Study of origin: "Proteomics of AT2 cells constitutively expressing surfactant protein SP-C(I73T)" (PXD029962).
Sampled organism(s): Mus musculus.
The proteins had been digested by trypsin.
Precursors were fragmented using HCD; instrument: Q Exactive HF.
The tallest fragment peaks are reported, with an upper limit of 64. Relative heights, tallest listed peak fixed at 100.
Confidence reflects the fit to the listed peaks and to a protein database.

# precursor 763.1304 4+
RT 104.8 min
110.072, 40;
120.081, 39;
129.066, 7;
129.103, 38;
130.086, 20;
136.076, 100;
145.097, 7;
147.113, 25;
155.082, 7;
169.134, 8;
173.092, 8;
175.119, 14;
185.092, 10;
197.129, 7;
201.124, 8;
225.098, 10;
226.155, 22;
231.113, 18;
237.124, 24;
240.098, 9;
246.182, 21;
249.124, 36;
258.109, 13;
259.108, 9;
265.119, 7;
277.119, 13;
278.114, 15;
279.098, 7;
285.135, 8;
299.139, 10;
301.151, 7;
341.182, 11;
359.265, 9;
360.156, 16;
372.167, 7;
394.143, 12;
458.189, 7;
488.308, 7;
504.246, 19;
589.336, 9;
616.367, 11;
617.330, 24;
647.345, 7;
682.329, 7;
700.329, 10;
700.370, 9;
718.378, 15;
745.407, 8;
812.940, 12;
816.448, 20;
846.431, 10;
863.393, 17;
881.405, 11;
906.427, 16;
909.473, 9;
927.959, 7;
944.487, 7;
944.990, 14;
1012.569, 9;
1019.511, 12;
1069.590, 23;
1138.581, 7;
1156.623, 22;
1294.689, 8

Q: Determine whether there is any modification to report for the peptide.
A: The answer is no.

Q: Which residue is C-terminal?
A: Lysine, written K.

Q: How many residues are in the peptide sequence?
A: Number of residues: 26.

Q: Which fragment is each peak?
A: 147.11 y1 | 246.18 y2 | 359.27 y3 | 488.31 y4 | 616.37 y5 | 745.41 y6 | 816.45 y7 | 1012.57 y9 | 1069.59 y10 | 1156.62 y11 | 647.35 y12²⁺ | 277.12 b2 | 881.41 b7 | 129.10 y1-H2O | 130.09 y1-NH3 | 259.11 b2-H2O | 360.16 b3-H2O | 700.33 b6-H2O | 863.39 b7-H2O | 249.12 a2 | 155.08 GP internal | 169.13 PV-CO internal | 197.13 PV internal | 225.10 HS internal | 226.16 PK internal | 237.12 TY-CO internal | 240.10 EQ-H2O internal | 258.11 EQ internal | 265.12 TY internal | 279.10 DY internal | 285.14 FH internal | 341.18 PKD internal | 372.17 SFH internal | 458.19 AEQE internal | 504.25 PKDY internal | 617.33 PKDYL internal | 718.38 PKDYLT internal | 110.07 imm H | 120.08 imm F | 136.08 imm Y

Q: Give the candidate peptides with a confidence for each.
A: EFTPKDYLTTYYSFHSGPVAEQEIVK - almost certain

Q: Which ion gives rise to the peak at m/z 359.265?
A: Peak at m/z 359.265, assigned y3: the last 3 residues (IVK), charge 1+.

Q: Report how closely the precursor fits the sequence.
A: Computed m/z 763.1262, giving +5.5 ppm error.